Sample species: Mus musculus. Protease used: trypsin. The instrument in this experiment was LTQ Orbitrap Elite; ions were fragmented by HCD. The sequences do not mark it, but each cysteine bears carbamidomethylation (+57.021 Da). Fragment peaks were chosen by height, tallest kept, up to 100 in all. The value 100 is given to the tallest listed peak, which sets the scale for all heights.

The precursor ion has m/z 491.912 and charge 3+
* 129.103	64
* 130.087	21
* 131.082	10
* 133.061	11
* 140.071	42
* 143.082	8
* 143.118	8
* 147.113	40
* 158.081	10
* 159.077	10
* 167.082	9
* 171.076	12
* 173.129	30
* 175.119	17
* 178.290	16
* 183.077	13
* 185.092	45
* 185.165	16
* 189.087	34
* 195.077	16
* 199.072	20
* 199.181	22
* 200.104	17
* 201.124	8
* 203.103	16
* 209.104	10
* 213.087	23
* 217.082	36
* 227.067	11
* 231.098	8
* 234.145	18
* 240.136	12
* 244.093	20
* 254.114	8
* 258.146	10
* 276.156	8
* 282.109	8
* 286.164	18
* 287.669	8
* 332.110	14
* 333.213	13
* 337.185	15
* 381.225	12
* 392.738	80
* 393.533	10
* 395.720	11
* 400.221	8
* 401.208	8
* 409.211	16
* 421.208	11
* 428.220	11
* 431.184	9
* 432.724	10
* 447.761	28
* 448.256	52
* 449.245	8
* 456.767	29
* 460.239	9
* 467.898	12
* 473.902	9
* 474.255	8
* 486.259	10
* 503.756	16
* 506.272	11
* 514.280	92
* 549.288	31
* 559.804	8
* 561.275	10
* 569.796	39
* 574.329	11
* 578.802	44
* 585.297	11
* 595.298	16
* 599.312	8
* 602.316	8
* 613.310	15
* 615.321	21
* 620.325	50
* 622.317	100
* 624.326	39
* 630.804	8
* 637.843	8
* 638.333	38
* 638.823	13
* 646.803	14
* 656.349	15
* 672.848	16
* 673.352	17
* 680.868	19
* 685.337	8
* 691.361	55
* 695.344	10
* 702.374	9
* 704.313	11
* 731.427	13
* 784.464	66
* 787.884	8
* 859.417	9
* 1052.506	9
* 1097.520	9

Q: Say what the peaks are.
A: 147.113: y1 +K, 276.156: y2 +E, 574.329: y5 +RAA, 287.669: y5^2+, 784.464: y7 +PI, 392.738: y7^2+, 456.767: y8^2+ +Q, 514.280: y9^2+ +D, 578.802: y10^2+ +E, 622.317: y11^2+ +S, 672.848: y12^2+ +T, 231.098: b2 +ET, 129.103: y1-H2O, 130.087: y1-NH3, 258.146: y2-H2O, 400.221: y4-H2O, 447.761: y8-H2O^2+, 448.256: y8-NH3^2+, 569.796: y10-H2O^2+, 613.310: y11-H2O^2+, 213.087: b2-H2O, 203.103: a2, 332.110: internal SED, 673.352: y12^2+ 13C

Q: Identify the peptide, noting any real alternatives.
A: ETSEDQPIRAAEK
Confidence in the match: 0.99
Also possible: none